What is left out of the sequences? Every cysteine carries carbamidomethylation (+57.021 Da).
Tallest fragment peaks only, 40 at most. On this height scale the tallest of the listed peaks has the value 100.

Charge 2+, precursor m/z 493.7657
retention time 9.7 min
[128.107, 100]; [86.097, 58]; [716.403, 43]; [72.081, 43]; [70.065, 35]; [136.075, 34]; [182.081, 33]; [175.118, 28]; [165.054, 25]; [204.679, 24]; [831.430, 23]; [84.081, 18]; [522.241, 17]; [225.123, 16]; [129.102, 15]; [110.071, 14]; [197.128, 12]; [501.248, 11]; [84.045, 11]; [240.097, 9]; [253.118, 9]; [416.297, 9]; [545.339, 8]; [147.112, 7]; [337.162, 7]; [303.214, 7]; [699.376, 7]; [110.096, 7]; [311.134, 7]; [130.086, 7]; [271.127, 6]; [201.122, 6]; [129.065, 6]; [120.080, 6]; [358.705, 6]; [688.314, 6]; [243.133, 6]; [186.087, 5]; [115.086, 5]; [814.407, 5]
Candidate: [Acetyl]-LDGNEIKR, probability 80%
Peaks accounted for:
| m/z | ion |
|---|---|
| 128.107 | a1 |
| 86.097 | imm(L/I) |
| 716.403 | y6 |
| 175.118 | y1 |
| 831.430 | y7 |
| 84.081 | imm(K-NH3) |
| 84.045 | imm(E-H2O) |
| 253.118 | b2-H2O |
| 416.297 | y3 |
| 545.339 | y4 |
| 303.214 | y2 |
| 699.376 | y6-NH3 |
| 271.127 | b2 |
| 358.705 | y6++ |
| 243.133 | a2 |
| 814.407 | y7-NH3 |

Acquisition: The origin of the sample is Mus musculus. Recorded for this sample: genotype: wild type; treatment: IgG control pull-down. Protease for the digest: trypsin. Mass spectrometer Q Exactive, fragmentation HCD.